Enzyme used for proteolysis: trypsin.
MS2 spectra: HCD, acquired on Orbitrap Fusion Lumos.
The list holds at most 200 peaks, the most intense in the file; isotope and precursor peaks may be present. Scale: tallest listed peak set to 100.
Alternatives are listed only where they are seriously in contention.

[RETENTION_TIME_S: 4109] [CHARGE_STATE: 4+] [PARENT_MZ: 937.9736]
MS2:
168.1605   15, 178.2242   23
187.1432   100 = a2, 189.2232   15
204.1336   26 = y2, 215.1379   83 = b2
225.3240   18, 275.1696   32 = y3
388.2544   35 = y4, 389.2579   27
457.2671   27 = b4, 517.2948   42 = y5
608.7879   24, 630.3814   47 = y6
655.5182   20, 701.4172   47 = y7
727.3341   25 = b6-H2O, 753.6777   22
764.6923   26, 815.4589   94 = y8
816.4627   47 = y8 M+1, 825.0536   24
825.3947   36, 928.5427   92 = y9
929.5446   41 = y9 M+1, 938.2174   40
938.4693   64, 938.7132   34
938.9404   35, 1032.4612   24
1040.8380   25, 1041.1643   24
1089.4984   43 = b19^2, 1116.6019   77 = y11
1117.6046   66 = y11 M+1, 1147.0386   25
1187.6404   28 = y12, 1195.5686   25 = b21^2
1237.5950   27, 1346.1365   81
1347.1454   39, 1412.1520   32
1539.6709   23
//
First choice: TLIEQC[Carbamidomethyl]DIPVFHDDQHGTAIVTAAGMINALEIAGK (prob. 90%)
Formula: C163H262N44O53S2
Share of listed intensity explained: 57%
Bond coverage: 14 of 34
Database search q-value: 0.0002
Neutral mass: 3747.865 Da
Order not fixed by the main ion series: T1-L2, I3-E4, Q5-A19, I20-V21, T22-A23, G25-M26, G34-K35